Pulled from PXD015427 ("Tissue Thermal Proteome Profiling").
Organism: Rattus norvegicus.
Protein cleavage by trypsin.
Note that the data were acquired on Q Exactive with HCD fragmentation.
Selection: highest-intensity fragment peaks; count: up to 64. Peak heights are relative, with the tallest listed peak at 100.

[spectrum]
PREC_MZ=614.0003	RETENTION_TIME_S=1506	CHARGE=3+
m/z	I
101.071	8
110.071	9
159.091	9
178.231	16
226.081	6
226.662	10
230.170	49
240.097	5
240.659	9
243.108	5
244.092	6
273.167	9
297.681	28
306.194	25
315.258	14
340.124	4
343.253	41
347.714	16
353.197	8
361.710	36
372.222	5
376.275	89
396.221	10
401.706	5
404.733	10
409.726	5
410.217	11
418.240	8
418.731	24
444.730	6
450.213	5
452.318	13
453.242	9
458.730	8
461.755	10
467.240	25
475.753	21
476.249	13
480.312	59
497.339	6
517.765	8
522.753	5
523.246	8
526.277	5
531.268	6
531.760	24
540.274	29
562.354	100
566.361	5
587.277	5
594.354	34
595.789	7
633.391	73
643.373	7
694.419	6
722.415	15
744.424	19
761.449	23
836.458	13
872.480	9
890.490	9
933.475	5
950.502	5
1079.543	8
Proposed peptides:
* [TMT6plex]-IHNQNNEQAWK[TMT6plex]	very high, 99%
Molecular formula: C75[13C]8H128N22[15N]2O23
Matched intensity: 81%
Protein match: Holocytochrome c-type synthase (Hccs, D3ZL85)
Species: Rattus norvegicus
Residues the ladder does not order: none
Marked peaks:
  562.354 y2
  376.275 y1
  633.391 y3
  480.312 b2
  230.170 whole tag
  343.253 b1
  361.710 b4^2
  594.354 b3
  540.274 b7^2
  297.681 b3^2
  467.240 b6-17^2
  418.731 b5^2
  531.760 b7-17^2
  761.449 y4
  475.753 b6^2
  744.424 y4-17
  722.415 b4
  315.258 a1
  452.318 a2
  836.458 b5
  410.217 b5-17^2
  273.167 y2-17^2
  159.091 Imm-W
  110.071 Imm-H
  240.659 b2^2
  890.490 y5
  872.480 y5-18
  101.071 Imm-Q
  353.197 b4-17^2
  1079.543 b7
  595.789 b8-17^2
  531.268 b7-18^2
  244.092 internal NE
  226.081 internal NE-18
  694.419 a4
  933.475 b6-17
  566.361 a3
  243.108 internal NQ
  950.502 b6
  409.726 b5-18^2